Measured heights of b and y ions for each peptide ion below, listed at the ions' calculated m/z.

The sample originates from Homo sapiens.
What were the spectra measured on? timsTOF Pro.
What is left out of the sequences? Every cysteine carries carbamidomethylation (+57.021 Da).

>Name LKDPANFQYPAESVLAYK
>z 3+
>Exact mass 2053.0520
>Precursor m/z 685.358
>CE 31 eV
> 310.176	24 = y2
> 357.213	55 = b3
> 381.213	15 = y3
> 393.711	30 = b7++
> 454.266	6 = b4
> 457.740	39 = b8++
> 489.269	100 = y9++
> 494.297	48 = y4
> 525.303	40 = b5
> 539.272	44 = b9++
> 570.800	39 = y10++
> 593.366	13 = y5
> 623.317	22 = b11++
> 639.346	85 = b6
> 680.398	20 = y6
> 786.414	55 = b7
> 809.440	31 = y7
> 880.477	47 = y8
> 914.473	47 = b8
> 977.530	54 = y9
> 1077.536	39 = b9
> 1140.594	24 = y10
> 1245.626	15 = b11
> 1268.652	16 = y11

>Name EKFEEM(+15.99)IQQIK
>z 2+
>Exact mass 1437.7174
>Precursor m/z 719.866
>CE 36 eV
> 388.255	100 = y3
> 405.213	32 = b3
> 516.314	24 = y4
> 663.298	80 = b5
> 776.433	52 = y6
> 905.476	72 = y7
> 1034.519	32 = y8
> 1181.587	67 = y9

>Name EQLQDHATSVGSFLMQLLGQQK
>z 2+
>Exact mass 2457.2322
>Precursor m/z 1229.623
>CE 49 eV
> 573.336	99 = y5
> 686.420	78 = y6
> 822.374	80 = b7
> 923.422	66 = b8
> 945.519	100 = y8
> 1010.454	57 = b9
> 1109.522	65 = b10

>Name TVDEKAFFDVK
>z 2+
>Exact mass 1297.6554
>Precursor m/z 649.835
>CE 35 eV
> 201.123	100 = b2
> 316.150	58 = b3
> 445.193	44 = b4
> 726.382	56 = y6
> 854.477	29 = y7
> 1098.547	40 = y9
> 1152.557	63 = b10

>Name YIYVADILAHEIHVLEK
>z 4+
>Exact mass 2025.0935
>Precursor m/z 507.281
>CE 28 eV
> 488.308	79 = y4
> 502.780	81 = y8++
> 538.298	29 = y9++
> 539.286	94 = b4
> 625.367	35 = y5
> 744.414	100 = y13++
> 1075.589	34 = y9

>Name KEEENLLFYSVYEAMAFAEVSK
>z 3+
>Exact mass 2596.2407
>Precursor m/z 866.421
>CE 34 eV
> 234.145	94 = y2
> 333.213	11 = y3
> 462.256	55 = y4
> 533.293	92 = y5
> 541.763	31 = y10++
> 583.790	37 = b9++
> 623.295	56 = y11++
> 627.306	42 = b10++
> 680.361	100 = y6
> 743.357	20 = b6
> 751.398	96 = y7
> 758.372	51 = b12++
> 822.893	51 = b13++
> 856.441	31 = b7
> 858.412	30 = b14++
> 882.439	47 = y8
> 923.932	49 = b15++
> 953.476	13 = y9
> 959.451	44 = b16++
> 1003.509	21 = b8
> 1068.503	53 = b18++
> 1082.519	45 = y10
> 1166.573	48 = b9
> 1245.582	12 = y11
> 1253.605	28 = b10
> 1344.650	56 = y12
> 1352.673	25 = b11
> 1515.737	32 = b12

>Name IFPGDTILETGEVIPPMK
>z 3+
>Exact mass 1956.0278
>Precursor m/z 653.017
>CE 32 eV
> 375.206	96 = y3
> 472.259	86 = y4
> 585.343	77 = y5
> 631.309	85 = b6
> 684.411	100 = y6
> 744.393	42 = b7
> 813.454	73 = y7
> 870.475	28 = y8
> 922.479	70 = y17++
> 1144.589	44 = b11
> 1273.631	83 = b12

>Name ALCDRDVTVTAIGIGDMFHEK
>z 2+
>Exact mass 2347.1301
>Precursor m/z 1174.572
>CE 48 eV
> 413.214	65 = y3
> 560.283	100 = y4
> 731.314	53 = b6
> 830.383	75 = b7
> 863.372	68 = y7
> 1030.499	46 = b9
> 1033.477	20 = y9
> 1318.646	55 = y12

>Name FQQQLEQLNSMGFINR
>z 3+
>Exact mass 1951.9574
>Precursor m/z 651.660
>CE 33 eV
> 276.134	64 = b2
> 402.246	59 = y3
> 590.301	59 = y10++
> 606.336	100 = y5
> 645.336	22 = b5
> 737.376	56 = y6
> 774.378	25 = b6
> 775.393	52 = y13++
> 824.408	36 = y7
> 902.437	20 = b7
> 903.452	42 = y15++
> 938.451	98 = y8
> 1015.521	22 = b8